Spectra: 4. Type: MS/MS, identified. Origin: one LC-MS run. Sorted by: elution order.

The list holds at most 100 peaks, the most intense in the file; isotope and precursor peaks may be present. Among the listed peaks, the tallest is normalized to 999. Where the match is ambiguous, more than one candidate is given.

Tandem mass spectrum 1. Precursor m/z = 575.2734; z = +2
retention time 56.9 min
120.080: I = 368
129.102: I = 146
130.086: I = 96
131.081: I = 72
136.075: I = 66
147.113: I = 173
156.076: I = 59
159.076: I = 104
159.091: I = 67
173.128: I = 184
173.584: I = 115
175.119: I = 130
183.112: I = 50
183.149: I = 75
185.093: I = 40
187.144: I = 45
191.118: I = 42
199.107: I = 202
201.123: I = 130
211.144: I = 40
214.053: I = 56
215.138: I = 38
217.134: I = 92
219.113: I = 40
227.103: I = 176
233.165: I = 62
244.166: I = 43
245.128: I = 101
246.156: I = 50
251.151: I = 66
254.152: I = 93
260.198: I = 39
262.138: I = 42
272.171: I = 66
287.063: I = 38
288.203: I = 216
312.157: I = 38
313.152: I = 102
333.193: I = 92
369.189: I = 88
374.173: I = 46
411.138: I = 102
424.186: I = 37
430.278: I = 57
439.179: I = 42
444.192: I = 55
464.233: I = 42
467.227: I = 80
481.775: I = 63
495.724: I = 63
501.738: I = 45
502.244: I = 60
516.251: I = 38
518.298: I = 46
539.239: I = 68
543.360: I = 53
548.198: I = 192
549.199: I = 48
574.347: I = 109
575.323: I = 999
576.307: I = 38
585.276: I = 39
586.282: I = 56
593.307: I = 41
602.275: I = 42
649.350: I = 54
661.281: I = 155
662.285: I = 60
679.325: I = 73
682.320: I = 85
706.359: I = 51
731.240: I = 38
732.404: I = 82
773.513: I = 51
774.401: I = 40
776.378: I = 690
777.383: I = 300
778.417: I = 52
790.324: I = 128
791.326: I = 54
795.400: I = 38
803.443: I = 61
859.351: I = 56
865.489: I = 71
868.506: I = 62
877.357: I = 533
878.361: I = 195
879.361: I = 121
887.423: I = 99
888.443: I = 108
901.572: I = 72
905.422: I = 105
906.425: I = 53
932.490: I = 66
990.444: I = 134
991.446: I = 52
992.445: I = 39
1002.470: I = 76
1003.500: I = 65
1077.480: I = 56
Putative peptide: FPEPSQMWK
Match confidence: 0.99
Lower-ranked matches: nothing close
Bonds covered: 7 of 8 | From protein: AUMP (9530002B09Rik, Q9EPV7) | Observed mass: 1148.532 Da | Residues the ladder does not order: S5-Q6
Labelled peaks:
mz,ion
147.113,y1
333.193,y2
464.233,y3
679.325,y5
776.378,y6
905.422,y7
1002.470,y8
501.738,y8++
245.128,b2
374.173,b3
129.102,y1-H2O
130.086,y1-NH3
217.134,a2
313.152,int PSQ
444.192,int PSQM
120.080,immonium F
159.091,immonium W
777.383,y6 isotope
906.425,y7 isotope

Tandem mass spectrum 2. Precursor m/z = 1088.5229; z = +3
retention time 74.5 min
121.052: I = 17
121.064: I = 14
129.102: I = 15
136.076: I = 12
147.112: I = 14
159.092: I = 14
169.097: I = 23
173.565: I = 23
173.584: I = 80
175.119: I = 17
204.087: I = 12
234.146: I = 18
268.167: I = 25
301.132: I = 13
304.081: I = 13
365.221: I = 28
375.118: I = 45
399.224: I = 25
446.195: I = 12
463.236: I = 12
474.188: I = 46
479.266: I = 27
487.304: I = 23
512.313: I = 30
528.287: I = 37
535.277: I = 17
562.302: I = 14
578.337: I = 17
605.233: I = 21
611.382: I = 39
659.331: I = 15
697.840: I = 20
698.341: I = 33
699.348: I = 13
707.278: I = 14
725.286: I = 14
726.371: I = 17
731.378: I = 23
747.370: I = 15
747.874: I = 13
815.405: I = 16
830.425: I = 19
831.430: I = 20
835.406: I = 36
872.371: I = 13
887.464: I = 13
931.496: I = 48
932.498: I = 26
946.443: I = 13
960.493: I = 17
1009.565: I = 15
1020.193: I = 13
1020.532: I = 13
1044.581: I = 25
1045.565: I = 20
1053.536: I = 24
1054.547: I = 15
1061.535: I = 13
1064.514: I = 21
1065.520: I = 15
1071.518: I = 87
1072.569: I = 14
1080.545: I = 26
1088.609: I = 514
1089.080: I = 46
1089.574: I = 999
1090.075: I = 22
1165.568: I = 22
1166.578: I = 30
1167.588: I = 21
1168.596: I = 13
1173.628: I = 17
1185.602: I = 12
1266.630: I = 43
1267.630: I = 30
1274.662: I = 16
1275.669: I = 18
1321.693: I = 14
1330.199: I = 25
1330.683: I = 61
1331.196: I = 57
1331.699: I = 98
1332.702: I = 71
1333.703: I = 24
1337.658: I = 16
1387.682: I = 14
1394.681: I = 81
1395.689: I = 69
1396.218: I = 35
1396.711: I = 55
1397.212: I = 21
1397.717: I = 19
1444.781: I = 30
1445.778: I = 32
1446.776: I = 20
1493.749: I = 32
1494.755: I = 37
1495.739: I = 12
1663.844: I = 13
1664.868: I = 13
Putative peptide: GC(mmts)PAVMPIDHVYGTLGIVGATTTQHYSDVSK
Match confidence: 0.99
Lower-ranked matches: nothing close
Bonds covered: 16 of 30 | From protein: Periostin (Postn, Q62009) | Observed mass: 3262.547 Da | Residues the ladder does not order: G1-P3, P7-L15, G16-I17, T23-Q24, S27-V29
Labelled peaks:
mz,ion
147.112,y1
234.146,y2
535.277,y5
698.341,y6
835.406,y7
1064.514,y9
1165.568,y10
1266.630,y11
1337.658,y12
1394.681,y13
697.840,y13++
1493.749,y14
747.370,y14++
1663.844,y16
1330.199,y25++
304.081,b3
375.118,b4
474.188,b5
605.233,b6
129.102,y1-H2O
946.443,y8-NH3
1321.693,y25-NH3++
446.195,a5
268.167,int PAV
463.236,int PIDH
562.302,int PIDHV
136.076,immonium Y
699.348,y6 isotope
747.874,y14++ isotope
1065.520,y9 isotope
1166.578,y10 isotope
1167.588,y10 2nd isotope
1168.596,y10 3rd isotope
1267.630,y11 isotope
1395.689,y13 isotope
1494.755,y14 isotope

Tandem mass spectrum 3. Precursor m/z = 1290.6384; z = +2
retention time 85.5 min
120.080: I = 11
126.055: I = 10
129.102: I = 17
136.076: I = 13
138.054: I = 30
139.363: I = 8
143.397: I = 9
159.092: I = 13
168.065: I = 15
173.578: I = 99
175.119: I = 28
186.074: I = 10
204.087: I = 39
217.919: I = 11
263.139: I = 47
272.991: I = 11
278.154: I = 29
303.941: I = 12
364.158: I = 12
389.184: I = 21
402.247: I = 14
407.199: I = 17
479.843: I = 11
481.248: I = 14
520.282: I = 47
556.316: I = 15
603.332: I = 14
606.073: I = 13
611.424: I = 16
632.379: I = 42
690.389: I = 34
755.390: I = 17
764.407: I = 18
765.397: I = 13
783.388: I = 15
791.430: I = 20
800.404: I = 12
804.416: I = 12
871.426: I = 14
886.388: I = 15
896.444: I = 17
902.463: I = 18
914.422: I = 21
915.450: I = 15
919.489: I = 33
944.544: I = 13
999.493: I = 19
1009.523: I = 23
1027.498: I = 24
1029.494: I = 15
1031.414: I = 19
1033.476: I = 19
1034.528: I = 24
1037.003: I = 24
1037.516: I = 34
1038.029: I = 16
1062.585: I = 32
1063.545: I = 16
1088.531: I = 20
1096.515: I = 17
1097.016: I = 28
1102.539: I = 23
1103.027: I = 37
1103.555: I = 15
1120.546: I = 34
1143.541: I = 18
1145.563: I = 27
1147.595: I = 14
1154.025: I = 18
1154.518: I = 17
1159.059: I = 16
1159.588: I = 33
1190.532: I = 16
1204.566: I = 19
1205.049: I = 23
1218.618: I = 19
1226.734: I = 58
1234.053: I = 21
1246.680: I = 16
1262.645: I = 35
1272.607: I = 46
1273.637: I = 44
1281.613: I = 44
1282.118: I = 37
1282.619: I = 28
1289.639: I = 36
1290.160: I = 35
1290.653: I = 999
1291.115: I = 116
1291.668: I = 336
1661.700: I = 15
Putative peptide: AATTGHVIDIYAC(mmts)ALDQTGLLEMK
Match confidence: 0.90
Lower-ranked matches: nothing close
Bonds covered: 9 of 23 | From protein: Protein transport protein Sec23A (Sec23a, Q01405) | Observed mass: 2579.262 Da | Residues the ladder does not order: A1-C13, G19-L20, M23-K24
Labelled peaks:
mz,ion
278.154,y2
407.199,y3
520.282,y4
690.389,y6
791.430,y7
919.489,y8
1034.528,y9
1147.595,y10
1218.618,y11
129.102,y1-H2O
389.184,y3-H2O
902.463,y8-NH3
1143.541,b22-NH3++
1281.613,p-H2O++
136.076,immonium Y
1282.118,p-H2O++ isotope
1282.619,p-H2O++ 2nd isotope

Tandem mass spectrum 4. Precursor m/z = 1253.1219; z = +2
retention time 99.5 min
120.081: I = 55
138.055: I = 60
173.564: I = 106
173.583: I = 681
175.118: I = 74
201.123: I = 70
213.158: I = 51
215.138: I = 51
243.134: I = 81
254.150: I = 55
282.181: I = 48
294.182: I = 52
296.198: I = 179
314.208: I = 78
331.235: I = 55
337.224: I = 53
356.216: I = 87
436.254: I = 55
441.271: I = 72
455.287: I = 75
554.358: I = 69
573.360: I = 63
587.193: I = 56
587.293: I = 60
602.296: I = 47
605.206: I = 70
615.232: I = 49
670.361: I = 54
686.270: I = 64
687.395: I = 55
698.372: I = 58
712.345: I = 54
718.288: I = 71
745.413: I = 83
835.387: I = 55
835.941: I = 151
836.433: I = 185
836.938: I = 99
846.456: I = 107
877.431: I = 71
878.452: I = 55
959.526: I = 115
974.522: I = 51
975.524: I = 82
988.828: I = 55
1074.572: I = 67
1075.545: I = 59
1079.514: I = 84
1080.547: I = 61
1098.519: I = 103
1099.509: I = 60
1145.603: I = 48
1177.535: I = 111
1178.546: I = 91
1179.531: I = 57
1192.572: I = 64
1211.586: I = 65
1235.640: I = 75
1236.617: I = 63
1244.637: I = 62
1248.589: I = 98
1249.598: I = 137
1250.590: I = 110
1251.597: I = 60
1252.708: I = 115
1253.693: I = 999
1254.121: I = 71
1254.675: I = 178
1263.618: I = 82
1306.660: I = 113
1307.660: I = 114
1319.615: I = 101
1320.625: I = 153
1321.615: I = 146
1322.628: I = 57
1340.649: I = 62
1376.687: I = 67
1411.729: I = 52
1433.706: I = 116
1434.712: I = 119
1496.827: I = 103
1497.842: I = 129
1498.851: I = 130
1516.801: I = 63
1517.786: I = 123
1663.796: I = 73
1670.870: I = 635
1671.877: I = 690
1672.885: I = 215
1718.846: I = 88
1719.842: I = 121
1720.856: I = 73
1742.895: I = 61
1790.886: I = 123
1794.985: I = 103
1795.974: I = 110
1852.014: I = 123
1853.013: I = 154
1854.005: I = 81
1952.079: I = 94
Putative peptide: LSLVC(mmts)DSAPGPITMDLTGDLEALK
Match confidence: 0.99
Lower-ranked matches: nothing close
Bonds covered: 10 of 23 | From protein: Rho GDP-dissociation inhibitor 2 (Arhgdib, Q61599) | Observed mass: 2504.229 Da | Residues the ladder does not order: L1-S2, V4-A8, P9-G10, P11-I12, T13-M14, D15-L16, G18-D19, L20-E21, A22-K24
Labelled peaks:
mz,ion
331.235,y3
573.360,y5
745.413,y7
846.456,y8
1074.572,y10
1306.660,y12
1516.801,y14
1670.870,y16
835.941,y16++
201.123,b2
314.208,b3
296.198,b3-H2O
1307.660,y12 isotope
1671.877,y16 isotope
1672.885,y16 2nd isotope

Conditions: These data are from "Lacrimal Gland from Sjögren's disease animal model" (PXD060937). Sampled organism(s): Mus musculus. Sample details: material: lacrimal gland; strain: NOR/LtJ (NOD-derived); health: Sjögren's disease model (dry eye); time: 38 weeks of age; extract: urea lysate, S-Trap tryptic digest. The peptides result from digestion with trypsin. MS/MS on Orbitrap Fusion ETD, fragmentation by HCD.